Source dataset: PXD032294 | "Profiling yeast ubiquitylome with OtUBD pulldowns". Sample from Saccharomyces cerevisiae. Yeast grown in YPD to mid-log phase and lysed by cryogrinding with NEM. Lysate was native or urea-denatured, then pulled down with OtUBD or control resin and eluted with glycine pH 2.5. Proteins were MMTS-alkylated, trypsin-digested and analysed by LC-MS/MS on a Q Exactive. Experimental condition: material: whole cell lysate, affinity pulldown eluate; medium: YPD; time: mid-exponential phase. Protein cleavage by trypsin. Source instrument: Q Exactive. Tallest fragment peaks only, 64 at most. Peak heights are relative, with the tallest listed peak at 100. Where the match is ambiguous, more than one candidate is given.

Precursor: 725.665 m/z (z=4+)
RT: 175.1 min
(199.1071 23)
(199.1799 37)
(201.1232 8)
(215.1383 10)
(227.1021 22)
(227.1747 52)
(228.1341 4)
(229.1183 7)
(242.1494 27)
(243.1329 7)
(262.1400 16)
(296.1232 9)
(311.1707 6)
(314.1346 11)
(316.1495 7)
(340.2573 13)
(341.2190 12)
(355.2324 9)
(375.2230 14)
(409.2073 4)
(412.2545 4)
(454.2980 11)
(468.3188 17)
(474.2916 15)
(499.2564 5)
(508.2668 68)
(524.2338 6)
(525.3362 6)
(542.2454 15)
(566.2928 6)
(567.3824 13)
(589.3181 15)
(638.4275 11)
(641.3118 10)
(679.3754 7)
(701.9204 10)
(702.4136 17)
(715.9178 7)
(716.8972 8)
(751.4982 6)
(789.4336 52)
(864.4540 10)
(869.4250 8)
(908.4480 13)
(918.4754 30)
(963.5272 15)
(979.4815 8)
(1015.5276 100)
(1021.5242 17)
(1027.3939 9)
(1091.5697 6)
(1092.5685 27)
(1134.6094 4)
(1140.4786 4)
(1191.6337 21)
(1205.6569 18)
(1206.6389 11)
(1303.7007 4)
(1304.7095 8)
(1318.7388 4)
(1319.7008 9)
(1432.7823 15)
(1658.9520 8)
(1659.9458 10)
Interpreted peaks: 199.1071 (internal PE-CO); 199.1799 (a2); 201.1232 (internal SI); 215.1383 (internal IT); 227.1021 (internal PE); 227.1747 (b2); 228.1341 (internal QV); 229.1183 (internal DI); 242.1494 (internal IQ); 243.1329 (internal EL); 262.1400 (y2); 296.1232 (internal PES-H2O); 314.1346 (internal PES); 316.1495 (internal SID); 340.2573 (b3); 341.2190 (internal IQV); 355.2324 (internal IIQ); 375.2230 (y3); 412.2545 (internal IQVA); 454.2980 (internal IIQV); 468.3188 (b4); 474.2916 (y4); 499.2564 (y9-H2O²⁺); 508.2668 (y9²⁺); 542.2454 (internal PESID); 567.3824 (b5); 589.3181 (y5); 638.4275 (b6); 641.3118 (internal PESIDV); 702.4136 (y6); 715.9178 (b13²⁺); 751.4982 (b7); 789.4336 (y7); 918.4754 (y8); 1015.5276 (y9); 1658.9520 (b15); 1659.9458 (b15+i)
Peptide call: IIIQVALNDITHVVELLPESIDVLDK (99%)
PTMs: none
Calculated mass: 2898.6318 Da
Share of listed intensity explained: 73%